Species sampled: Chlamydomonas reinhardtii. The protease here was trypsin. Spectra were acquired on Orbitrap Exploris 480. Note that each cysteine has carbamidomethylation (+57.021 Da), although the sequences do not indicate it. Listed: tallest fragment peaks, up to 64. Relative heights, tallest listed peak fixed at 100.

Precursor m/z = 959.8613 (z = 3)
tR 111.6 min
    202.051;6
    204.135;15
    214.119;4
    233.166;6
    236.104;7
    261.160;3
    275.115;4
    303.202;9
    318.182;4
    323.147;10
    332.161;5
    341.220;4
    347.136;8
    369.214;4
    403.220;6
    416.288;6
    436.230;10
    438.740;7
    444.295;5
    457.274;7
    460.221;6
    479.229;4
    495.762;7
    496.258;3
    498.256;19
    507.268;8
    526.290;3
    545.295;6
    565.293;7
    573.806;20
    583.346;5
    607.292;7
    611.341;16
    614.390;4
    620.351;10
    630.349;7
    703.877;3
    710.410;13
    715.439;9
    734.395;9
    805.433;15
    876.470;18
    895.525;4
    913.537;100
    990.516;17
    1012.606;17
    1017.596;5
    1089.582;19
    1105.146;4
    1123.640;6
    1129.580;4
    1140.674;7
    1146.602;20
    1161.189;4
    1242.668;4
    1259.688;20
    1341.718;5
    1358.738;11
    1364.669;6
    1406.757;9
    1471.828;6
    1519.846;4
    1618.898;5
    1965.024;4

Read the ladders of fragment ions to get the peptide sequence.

Precursor record: m/z 959.8613 | charge 3+ | neutral mass 2876.562 Da.

The y series is read from the C-terminus and starts from water plus a proton (19.018):
y2 204.135: +185.117 = a gap that may be G + K (this step gives no order)
y3 303.202: +99.067 = V
y4 416.288: +113.086 = L/I
y? 715.439: +299.151 = a gap that may be L/I + W (this step gives no order)
y? 913.537: +198.098 = a gap that may be P + T (this step gives no order)
y? 1012.606: +99.069 = V
y? 1140.674: +128.068 = Q
y? 1358.738: +218.064 = a gap that may be A + M(+15.99), or M + S (this step gives no order)
y? 1471.828: +113.090 = L/I
y? 1618.898: +147.070 = F
Mass difference, last y ion to MH+: 1258.67 = a gap, left open

b ladder, starting at 1.007 for a proton, read from the N-terminus:
b? 323.147: +322.140 = a gap, left open
b? 436.230: +113.083 = L/I
b? 507.268: +71.038 = A
b? 620.351: +113.083 = L/I
b? 734.395: +114.044 = N
b? 805.433: +71.038 = A
b? 876.470: +71.037 = A
b? 990.516: +114.046 = N
b? 1089.582: +99.066 = V
b? 1146.602: +57.020 = G
b? 1259.688: +113.086 = L/I
b? 1406.757: +147.069 = F
b? 1519.846: +113.089 = L/I
b? 1965.024: +445.178 = a gap, left open

Combined: [322.140]LALNAANVGLFL[218.064]QV[198.098][299.151]LV[185.117]. These steps give only the mass of each gap. Each L may be isoleucine.

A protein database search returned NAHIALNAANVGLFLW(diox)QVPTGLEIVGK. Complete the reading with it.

322.140 = NAH (calculated 322.139)
218.064 = W(diox) (calculated 218.069)
198.098 = PT (calculated 198.100)
299.151 = GLE (calculated 299.148)
185.117 = GK (calculated 185.116)
Calculated mass 2876.555 Da; observed 2876.562 Da.

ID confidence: 90%
Annotated peaks: {"204.135": "y2", "303.202": "y3", "416.288": "y4", "715.439": "y7", "913.537": "y9", "457.274": "y9^2+", "1012.606": "y10", "1140.674": "y11", "1358.738": "y12", "1471.828": "y13", "1618.898": "y14", "323.147": "b3", "436.230": "b4", "507.268": "b5", "620.351": "b6", "734.395": "b7", "805.433": "b8", "403.220": "b8^2+", "876.470": "b9", "438.740": "b9^2+", "990.516": "b10", "495.762": "b10^2+", "1089.582": "b11", "545.295": "b11^2+", "1146.602": "b12", "573.806": "b12^2+", "1259.688": "b13", "630.349": "b13^2+", "1406.757": "b14", "703.877": "b14^2+", "1519.846": "b15", "1965.024": "b18", "895.525": "y9-H2O", "1123.640": "y11-NH3", "1341.718": "y12-NH3", "1129.580": "b12-NH3", "565.293": "b12-NH3^2+", "1242.668": "b13-NH3", "214.119": "int. NV", "233.166": "int. LF-CO", "261.160": "int. LF", "318.182": "int. GLF", "332.161": "int. LW(diox)", "347.136": "int. W(diox)Q", "369.214": "int. PTGL", "460.221": "int. LW(diox)Q", "479.229": "int. FLW(diox)", "498.256": "int. PTGLE", "607.292": "int. FLW(diox)Q", "611.341": "int. PTGLEI"}